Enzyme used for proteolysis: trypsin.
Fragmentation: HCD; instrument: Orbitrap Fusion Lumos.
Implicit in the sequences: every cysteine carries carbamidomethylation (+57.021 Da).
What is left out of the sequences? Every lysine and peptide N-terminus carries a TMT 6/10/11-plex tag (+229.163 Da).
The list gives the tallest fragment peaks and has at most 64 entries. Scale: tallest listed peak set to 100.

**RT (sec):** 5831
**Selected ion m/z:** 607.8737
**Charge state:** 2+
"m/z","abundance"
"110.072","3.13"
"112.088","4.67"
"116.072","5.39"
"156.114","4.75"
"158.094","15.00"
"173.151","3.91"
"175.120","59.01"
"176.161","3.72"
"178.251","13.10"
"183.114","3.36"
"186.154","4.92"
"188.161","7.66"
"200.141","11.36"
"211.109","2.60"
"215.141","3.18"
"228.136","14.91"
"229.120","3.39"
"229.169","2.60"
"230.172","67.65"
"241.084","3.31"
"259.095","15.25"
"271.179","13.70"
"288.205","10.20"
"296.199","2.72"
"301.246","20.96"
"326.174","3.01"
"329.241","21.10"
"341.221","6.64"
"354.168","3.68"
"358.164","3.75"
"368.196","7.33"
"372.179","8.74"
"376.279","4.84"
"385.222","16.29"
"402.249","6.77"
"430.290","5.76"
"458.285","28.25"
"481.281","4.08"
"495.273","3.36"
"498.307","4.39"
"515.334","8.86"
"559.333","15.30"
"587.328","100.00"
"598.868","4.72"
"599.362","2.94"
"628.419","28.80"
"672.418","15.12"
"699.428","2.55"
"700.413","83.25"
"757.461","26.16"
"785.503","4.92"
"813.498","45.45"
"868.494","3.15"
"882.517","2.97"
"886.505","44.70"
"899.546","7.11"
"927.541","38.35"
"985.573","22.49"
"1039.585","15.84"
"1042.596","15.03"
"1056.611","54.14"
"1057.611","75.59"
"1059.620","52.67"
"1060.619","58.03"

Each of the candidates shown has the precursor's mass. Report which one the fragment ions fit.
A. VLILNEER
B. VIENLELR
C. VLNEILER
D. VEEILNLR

Answer D: VEEILNLR. A count of matched b and y ions gives 3 for A, 5 for B, 3 for C and 13 for D.

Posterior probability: 0.99
Ion assignments: {"587.33": "b3", "700.41": "b4", "230.17": "cleaved tag", "175.12": "y1", "813.50": "b5", "886.51": "y7", "927.54": "b6", "628.42": "y5", "458.29": "b2", "757.46": "y6", "329.24": "b1", "301.25": "a1", "385.22": "y3-NH3", "559.33": "a3", "259.10": "EE internal", "672.42": "a4", "158.09": "y1-NH3", "228.14": "LN internal", "271.18": "y2-NH3", "200.14": "LN-CO internal", "288.21": "y2", "515.33": "y4", "372.18": "EEI internal", "899.55": "a6", "402.25": "y3", "341.22": "ILN internal", "430.29": "a2", "785.50": "a5", "598.87": "parent-H2O^2+", "112.09": "Imm-R-NH3", "498.31": "y4-NH3", "354.17": "EEI-H2O internal", "241.08": "EE-H2O internal", "868.49": "y7-H2O", "599.36": "parent-NH3^2+"}